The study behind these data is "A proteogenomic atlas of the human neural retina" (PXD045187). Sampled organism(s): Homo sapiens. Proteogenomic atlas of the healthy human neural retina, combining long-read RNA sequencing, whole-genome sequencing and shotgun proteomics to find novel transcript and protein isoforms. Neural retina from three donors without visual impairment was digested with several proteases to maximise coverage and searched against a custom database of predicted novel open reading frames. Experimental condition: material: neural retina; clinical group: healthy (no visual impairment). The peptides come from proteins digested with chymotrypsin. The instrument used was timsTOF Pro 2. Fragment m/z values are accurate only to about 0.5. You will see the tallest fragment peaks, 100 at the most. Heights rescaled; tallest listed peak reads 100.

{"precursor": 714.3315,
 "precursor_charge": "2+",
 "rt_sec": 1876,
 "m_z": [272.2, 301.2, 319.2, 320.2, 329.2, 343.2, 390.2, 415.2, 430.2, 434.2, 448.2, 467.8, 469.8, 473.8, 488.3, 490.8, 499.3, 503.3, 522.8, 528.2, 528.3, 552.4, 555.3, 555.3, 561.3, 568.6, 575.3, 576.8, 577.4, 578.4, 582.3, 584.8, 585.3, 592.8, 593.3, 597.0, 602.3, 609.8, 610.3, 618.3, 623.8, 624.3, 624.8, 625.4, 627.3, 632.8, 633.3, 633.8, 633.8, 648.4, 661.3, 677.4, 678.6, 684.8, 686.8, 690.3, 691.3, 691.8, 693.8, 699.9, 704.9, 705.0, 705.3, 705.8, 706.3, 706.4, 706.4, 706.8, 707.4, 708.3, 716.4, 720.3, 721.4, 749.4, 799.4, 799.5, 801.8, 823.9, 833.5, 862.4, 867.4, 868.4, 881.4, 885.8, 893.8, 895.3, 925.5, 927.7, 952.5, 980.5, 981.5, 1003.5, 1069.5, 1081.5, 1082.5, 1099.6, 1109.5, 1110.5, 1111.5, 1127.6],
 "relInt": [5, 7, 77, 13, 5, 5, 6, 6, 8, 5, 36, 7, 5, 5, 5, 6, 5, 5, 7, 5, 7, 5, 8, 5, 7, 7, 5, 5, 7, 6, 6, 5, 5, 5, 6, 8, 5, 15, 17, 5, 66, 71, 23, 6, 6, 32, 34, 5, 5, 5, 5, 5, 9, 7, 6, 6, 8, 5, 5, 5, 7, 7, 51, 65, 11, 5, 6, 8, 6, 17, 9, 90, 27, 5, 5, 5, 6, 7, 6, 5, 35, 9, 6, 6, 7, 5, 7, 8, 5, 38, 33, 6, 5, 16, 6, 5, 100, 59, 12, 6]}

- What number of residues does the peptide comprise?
  11 residues in total.

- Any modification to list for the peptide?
  No.

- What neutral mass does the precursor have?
  1426.648 Da = 2 × (m/z − 1.00728).

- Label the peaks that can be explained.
  319.2 is y2, 448.2 is y3, 561.3 is y4, 708.3 is y5, 272.2 is b2, 720.3 is b6, 867.4 is b7, 980.5 is b8, 1109.5 is b9, 623.8 is b10++, 301.2 is y2-H2O, 430.2 is y3-H2O, 690.3 is y5-H2O, 862.4 is y7-H2O, 1081.5 is a9, 705.3 is prec-H2O++, 721.4 is b6 isotope, 868.4 is b7 isotope, 1110.5 is b9 isotope

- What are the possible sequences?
  RDYLGDFIEHY [near certain]

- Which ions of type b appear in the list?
  b2, b6, b7, b8, b9 and b10.